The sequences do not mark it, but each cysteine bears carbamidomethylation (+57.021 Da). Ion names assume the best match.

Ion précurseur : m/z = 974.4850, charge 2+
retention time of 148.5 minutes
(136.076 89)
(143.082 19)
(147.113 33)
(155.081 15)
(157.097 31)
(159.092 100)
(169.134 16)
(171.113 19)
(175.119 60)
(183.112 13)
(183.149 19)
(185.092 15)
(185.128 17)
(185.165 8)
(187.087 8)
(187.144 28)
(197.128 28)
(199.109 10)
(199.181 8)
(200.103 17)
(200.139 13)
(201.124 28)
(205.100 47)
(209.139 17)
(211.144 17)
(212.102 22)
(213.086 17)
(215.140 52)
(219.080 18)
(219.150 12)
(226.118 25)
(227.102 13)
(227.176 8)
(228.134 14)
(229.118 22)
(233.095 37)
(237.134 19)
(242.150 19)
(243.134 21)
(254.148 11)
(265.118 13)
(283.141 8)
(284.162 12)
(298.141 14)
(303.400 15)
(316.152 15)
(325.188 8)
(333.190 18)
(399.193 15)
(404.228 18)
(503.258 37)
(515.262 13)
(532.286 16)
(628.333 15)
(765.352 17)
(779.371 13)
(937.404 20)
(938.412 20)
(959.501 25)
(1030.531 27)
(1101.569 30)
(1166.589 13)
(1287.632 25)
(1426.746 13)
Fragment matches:
ion	m/z
y1	147.113
imm. W	159.092
internal AAG	200.103
a2	205.100
b2	233.095
internal LDS-H2O	298.141
internal LDS	316.152
y2	333.190
y3	404.228
y4-NH3	515.262
y4	532.286
y8	959.501
y9	1030.531
y10	1101.569
y11	1287.632
Proposed peptides: {"TMLDSLWAAGQELQAWK": "99%"}
Modified residues: none
Formula: C88H134N22O26S
Error: -0.3 ppm
Share of listed intensity explained: 31%
Backbone bonds with an ion: 9 of 16
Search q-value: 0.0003
Protein: Triokinase/FMN cyclase (TKFC, A0ABI8AB51)
Location: 494-510

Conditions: This one is from Felis catus. Conditions of this sample: material: brain tissue; health: healthy. Protease used: trypsin. Spectra were recorded on Q Exactive HF using HCD fragmentation.